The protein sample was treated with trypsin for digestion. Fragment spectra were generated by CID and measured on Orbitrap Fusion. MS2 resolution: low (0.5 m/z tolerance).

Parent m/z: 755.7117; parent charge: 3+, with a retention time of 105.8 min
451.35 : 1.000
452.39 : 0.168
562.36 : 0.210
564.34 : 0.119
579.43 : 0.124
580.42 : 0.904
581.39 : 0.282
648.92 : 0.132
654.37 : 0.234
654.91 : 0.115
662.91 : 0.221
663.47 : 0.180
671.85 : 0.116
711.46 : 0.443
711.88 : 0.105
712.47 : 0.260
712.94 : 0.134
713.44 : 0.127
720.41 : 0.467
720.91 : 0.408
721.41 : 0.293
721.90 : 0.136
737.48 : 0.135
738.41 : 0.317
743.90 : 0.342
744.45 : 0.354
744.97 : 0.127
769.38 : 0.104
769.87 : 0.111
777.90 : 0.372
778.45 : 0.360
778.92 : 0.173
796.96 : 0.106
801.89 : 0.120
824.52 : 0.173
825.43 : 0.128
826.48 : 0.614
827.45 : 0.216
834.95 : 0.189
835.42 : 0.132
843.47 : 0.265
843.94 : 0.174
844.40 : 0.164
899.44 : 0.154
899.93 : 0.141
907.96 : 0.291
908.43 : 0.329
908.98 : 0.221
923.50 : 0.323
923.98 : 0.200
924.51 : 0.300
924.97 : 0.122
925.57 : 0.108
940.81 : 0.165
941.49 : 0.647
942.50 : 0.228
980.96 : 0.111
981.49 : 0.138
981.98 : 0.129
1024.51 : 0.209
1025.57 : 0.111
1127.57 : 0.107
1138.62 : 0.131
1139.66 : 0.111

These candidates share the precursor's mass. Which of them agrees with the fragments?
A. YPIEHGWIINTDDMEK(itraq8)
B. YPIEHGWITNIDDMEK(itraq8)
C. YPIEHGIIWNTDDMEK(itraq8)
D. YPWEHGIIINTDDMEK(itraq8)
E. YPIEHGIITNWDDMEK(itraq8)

E

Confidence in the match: very high, 99%
Ion assignments: [(451.35, "y1+"), (580.42, "y2+"), (941.49, "y5+"), (826.48, "y4+"), (720.41, "b12++"), (711.46, "y3+"), (777.90, "b13++"), (923.50, "b8+"), (907.96, "b15++"), (581.39, "y2+ isotope"), (843.47, "b14++"), (942.50, "y5+ isotope"), (662.91, "b11++ or y8-H2O++"), (827.45, "y4+ isotope"), (562.36, "y2-H2O+"), (1024.51, "b9+"), (452.39, "y1+ isotope"), (1138.62, "b10+"), (564.34, "y6++"), (671.85, "y8++"), (1025.57, "b9+ isotope"), (1139.66, "b10+ isotope"), (1127.57, "y6+")]